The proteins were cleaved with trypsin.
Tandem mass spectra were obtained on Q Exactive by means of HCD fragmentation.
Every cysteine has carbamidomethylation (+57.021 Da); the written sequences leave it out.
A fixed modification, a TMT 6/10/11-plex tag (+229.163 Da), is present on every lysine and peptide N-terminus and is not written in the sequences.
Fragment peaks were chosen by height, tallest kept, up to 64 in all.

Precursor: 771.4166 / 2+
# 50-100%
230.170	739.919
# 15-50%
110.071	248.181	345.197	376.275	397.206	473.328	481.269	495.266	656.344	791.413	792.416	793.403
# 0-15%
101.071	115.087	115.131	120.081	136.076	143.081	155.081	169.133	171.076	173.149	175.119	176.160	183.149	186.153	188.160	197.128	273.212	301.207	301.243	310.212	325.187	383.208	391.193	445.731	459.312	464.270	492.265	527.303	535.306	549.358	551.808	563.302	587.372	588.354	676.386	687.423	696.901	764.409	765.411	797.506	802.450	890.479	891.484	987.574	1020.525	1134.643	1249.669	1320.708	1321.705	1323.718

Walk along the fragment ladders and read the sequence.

For precursor m/z 771.4166 and charge 2+: neutral mass 1540.819 Da.

b ladder (N-terminus first), start = proton (1.007):
b1 345.197: +344.190 = D with the terminal +229.16
b2 492.265: +147.068 = F
b3 563.302: +71.037 = A
b4 676.386: +113.084 = L/I
b5 791.413: +115.027 = D
b6 890.479: +99.066 = V
(MH+ - H2O) less the final b ion: 633.34 = an unassigned stretch

Reading, N- to C-terminus: DFALDV[gap 633.34] (unresolved stretches are given as masses). L = Leu or Ile.

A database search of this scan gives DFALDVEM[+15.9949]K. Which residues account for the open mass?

633.34: EM[+15.9949]K[+229.1629], 633.336 by calculation
Its calculated mass is 1540.821 Da, and the precursor gives 1540.819.

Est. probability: 99%
Assigned peaks:
mz,ion
230.170,whole tag
345.197,b1
376.275,y1
791.413,b5
481.269,y6-H2O 2+
563.302,b3
687.423,y4-CH4SO
492.265,b2
459.312,y2-CH4SO
120.081,immonium F
464.270,a2
588.354,y3-CH4SO
802.450,y5-CH4SO
676.386,b4
890.479,b6
535.306,a3